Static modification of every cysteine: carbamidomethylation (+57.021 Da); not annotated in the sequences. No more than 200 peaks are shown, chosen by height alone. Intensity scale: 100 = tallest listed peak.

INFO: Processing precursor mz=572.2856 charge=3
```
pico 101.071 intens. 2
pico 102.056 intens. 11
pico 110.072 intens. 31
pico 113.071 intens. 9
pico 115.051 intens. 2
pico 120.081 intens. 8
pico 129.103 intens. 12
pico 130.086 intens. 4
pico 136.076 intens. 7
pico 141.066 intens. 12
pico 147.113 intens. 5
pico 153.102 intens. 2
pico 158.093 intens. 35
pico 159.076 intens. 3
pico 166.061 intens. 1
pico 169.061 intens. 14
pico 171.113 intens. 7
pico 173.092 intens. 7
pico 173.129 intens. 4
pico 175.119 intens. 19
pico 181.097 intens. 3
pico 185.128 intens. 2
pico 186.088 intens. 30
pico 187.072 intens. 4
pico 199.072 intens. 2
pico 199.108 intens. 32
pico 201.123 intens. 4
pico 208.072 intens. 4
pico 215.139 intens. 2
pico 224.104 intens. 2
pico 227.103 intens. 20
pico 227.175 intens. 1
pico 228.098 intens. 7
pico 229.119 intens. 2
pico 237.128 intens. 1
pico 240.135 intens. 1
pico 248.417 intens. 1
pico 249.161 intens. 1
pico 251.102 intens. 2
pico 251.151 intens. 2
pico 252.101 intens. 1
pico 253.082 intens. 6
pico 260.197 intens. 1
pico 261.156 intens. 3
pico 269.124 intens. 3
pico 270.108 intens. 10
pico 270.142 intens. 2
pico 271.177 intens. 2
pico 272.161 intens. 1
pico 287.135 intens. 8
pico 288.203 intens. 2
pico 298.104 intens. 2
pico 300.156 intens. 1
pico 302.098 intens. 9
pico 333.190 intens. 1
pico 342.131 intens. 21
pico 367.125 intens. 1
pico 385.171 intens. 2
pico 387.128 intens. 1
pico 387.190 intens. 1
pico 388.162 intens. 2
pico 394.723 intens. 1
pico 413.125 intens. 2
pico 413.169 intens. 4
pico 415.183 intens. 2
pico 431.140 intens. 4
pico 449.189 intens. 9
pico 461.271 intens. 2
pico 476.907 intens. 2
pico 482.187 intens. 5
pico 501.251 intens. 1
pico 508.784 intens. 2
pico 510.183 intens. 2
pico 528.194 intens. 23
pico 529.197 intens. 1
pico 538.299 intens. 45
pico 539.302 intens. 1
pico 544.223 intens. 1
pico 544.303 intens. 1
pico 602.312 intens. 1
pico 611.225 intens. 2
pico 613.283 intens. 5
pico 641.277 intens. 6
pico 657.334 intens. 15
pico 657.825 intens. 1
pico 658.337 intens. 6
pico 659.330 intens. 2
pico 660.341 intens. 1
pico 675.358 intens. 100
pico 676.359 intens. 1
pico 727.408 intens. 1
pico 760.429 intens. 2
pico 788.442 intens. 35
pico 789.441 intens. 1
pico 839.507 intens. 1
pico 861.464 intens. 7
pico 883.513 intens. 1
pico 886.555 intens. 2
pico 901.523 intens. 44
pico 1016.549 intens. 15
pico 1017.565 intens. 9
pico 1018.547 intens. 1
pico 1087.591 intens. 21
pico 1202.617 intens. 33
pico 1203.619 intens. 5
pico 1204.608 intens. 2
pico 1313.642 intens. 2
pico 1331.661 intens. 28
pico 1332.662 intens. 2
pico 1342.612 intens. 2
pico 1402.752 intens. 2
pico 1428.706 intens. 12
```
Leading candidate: NATPEDADLIHSYIR (99%)
Elemental formula: C74H115N21O26
Error: +1.6 ppm
Intensity explained: 79%
Bond coverage: 12 of 14
From protein: Triosephosphate isomerase (tpiA, S6A998)
Location: 176-190
Precursor neutral mass: 1713.835 Da
Explained peaks: 102.056 [imm. E] | 110.072 [imm. H] | 136.076 [imm. Y] | 158.093 [a2] | 159.076 [int(DA-CO)] | 169.061 [b2-NH3] | 171.113 [int(TP-CO)] | 173.092 [int(AT)] | 175.119 [y1] | 181.097 [int(TP-H2O)] | 186.088 [b2] | 187.072 [int(DA)] | 199.108 [int(TP)] | 201.123 [int(DL-CO)] | 227.103 [int(PE)] | 227.175 [int(LI)] | 229.119 [int(DL)] | 251.102 [int(SY)] | 251.151 [int(IH)] | 269.124 [b3-H2O] | 270.108 [b3-NH3] | 271.177 [y2-NH3] | 287.135 [b3] | 288.203 [y2] | 300.156 [int(ADL)] | 302.098 [int(DAD)] | 342.131 [int(PED)] | 388.162 [int(HSY)] | 394.723 [y6++] | 413.169 [int(PEDA)] | 415.183 [int(DADL)] | 431.140 [int(EDAD)] | 476.907 [y12+++] | 508.784 [y8++] | 528.194 [int(PEDAD)] | 529.197 [int(PEDAD) isotope] | 538.299 [y4] | 539.302 [y4 isotope] | 544.303 [y9++] | 611.225 [b6-NH3] | 641.277 [int(PEDADL)] | 657.825 [y11-NH3++] | 675.358 [y5] | 676.359 [y5 isotope] | 788.442 [y6] | 789.441 [y6 isotope] | 883.513 [y7-H2O] | 901.523 [y7] | 1016.549 [y8] | 1087.591 [y9] | 1202.617 [y10] | 1203.619 [y10 isotope] | 1313.642 [y11-H2O] | 1331.661 [y11] | 1332.662 [y11 isotope] | 1428.706 [y12]

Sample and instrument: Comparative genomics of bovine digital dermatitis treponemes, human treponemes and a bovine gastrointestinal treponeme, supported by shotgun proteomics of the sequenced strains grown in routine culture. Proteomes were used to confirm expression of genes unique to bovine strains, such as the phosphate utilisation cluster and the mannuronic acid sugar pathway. The sample: organism: Treponema pedis; material: cell pellet. For digestion, trypsin was used. Data acquired on Q Exactive.